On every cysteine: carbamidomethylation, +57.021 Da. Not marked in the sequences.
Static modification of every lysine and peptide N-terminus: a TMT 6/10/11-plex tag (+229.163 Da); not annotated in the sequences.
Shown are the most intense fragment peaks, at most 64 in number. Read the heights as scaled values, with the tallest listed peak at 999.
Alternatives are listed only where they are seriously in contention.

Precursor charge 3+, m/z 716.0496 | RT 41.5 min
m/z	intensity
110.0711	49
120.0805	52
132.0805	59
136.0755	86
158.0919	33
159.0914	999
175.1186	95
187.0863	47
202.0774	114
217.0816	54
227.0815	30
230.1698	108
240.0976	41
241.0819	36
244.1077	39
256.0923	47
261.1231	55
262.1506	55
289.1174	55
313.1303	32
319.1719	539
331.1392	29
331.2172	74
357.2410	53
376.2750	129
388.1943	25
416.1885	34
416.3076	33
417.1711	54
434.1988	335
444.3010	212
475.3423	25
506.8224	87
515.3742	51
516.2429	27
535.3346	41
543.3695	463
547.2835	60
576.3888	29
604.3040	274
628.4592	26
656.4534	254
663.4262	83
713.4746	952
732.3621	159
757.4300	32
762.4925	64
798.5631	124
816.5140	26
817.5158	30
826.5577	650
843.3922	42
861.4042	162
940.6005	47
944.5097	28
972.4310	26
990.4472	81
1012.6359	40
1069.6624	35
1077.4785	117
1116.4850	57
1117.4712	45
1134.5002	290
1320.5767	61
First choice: TIVIGLWGSEEQGLN(+0.98)GSR
Probability correct: 99%
Formula: C91[13C]4H153N24[15N]O31 | Calculated monoisotopic mass: 2145.1269 Da | Precursor error: +0.0 ppm | Explained intensity: 83% | Bond coverage: 17 of 17 | Order not shown by the fragments: none
Interpreted peaks: 158.0919 [y1-NH3]; 159.0914 [imm W]; 175.1186 [y1]; 217.0816 [SE internal]; 230.1698 [intact tag]; 244.1077 [WG internal]; 262.1506 [y2]; 313.1303 [WGS-H2O internal]; 319.1719 [y3]; 331.1392 [WGS internal]; 331.2172 [b1]; 416.1885 [y4-H2O]; 416.3076 [a2]; 417.1711 [y4-NH3]; 434.1988 [y4]; 444.3010 [b2]; 515.3742 [a3]; 543.3695 [b3]; 547.2835 [y5]; 604.3040 [y6]; 628.4592 [a4]; 656.4534 [b4]; 713.4746 [b5]; 732.3621 [y7]; 798.5631 [a6]; 826.5577 [b6]; 843.3922 [y8-H2O]; 861.4042 [y8]; 972.4310 [y9-H2O]; 990.4472 [y9]; 1012.6359 [b7]; 1069.6624 [b8]; 1077.4785 [y10]; 1116.4850 [y11-H2O]; 1117.4712 [y11-NH3]; 1134.5002 [y11]; 1320.5767 [y12]

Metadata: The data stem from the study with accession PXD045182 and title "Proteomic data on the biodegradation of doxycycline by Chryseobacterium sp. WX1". The analysed material came from Chryseobacterium sp. P567. The sample: strain: WX1; material: cells; time: 24 h; medium: doxycycline degradation medium. The digestion used trypsin. The instrument in this experiment was Orbitrap Exploris 480; ions were fragmented by HCD.